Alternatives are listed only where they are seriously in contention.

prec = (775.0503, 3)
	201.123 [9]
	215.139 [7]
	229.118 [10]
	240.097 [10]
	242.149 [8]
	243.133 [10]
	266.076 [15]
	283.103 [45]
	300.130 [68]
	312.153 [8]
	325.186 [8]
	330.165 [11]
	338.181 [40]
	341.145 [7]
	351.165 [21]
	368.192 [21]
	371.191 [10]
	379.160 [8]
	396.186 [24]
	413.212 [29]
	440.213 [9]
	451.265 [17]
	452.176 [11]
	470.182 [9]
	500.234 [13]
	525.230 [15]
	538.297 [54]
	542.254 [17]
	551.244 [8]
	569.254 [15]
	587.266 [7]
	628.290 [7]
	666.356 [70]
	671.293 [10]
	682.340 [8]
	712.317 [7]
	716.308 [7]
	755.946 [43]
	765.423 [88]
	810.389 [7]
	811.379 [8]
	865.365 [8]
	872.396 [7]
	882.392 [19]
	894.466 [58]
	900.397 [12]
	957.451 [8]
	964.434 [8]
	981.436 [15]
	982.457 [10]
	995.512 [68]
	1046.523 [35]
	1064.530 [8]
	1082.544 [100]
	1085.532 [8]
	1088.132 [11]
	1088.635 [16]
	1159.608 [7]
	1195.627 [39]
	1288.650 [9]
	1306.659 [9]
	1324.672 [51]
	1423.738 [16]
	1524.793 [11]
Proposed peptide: [Carbamyl]-QQLEEQTVELSTEVQSLYR - 99%
Modifications: carbamylation on the N-terminus | Elemental formula: C98H159N27O38 | Explained intensity: 72% | Bond coverage: 16 of 18 | From protein: DNA repair protein RAD50 (RAD50, Q92878) | Position in protein: 885-903 | Precursor neutral mass: 2322.129 Da
Assignments:
ion	m/z
y9+	1082.544
y6+	765.423
y5+	666.356
b2+	300.130
y8+	995.512
y7+	894.466
y4+	538.297
y11+	1324.672
b2-NH3+	283.103
y2+	338.181
y10+	1195.627
b3+	413.212
b3-NH3+	396.186
b7-H2O+	882.392
b4+	542.254
y3+	451.265
y12+	1423.738
b4-NH3+	525.230
int. QLEE	500.234
b7+	900.397
int. TVE	330.165
y13+	1524.793
int. LE	243.133
b5+	671.293
int. VE	229.118
int. QLE	371.191
y11-H2O+	1306.659
int. TV	201.123
int. QL	242.149
int. TVE-H2O	312.153
y9-H2O+	1064.530
int. LE-CO	215.139

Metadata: Sample origin: Homo sapiens. Conditions of this sample: strain: BT-474; material: cultured breast cancer cells; extract: full proteome, hydrophilic strong anion exchange fractionation; fraction: 18. Enzymatic digestion was performed using trypsin. Fragmentation type: HCD.